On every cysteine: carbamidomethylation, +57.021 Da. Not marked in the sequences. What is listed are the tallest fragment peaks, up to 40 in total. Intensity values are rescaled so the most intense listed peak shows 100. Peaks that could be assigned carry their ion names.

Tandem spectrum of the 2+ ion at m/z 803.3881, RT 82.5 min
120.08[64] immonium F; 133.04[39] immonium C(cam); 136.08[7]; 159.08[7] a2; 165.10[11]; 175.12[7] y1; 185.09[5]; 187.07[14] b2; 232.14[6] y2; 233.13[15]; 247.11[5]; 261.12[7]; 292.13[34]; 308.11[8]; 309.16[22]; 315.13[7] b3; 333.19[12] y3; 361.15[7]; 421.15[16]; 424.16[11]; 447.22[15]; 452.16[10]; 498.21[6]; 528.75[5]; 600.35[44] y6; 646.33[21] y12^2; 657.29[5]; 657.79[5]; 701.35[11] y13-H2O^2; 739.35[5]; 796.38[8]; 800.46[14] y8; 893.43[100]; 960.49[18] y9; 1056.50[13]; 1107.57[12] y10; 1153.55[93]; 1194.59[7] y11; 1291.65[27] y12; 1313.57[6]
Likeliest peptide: GEQPSFCSLPAVTGR (very high, 99%)
Modified residues: only the fixed ones
Chemical formula: C68H108N20O23S
Precursor mass error: -0.0 ppm
Matched intensity: 43%
Bonds covered: 10 of 14
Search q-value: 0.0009
Protein: BPTI/Kunitz inhibitor domain-containing protein (NEMVEDRAFT_v1g102600, A7S322)
Organism: Nematostella vectensis
Termini: one end was not made by the enzyme

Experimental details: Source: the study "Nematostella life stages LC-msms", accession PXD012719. The material is from Nematostella vectensis. Digestion was done with trypsin. Spectra from Q Exactive, fragmentation method HCD.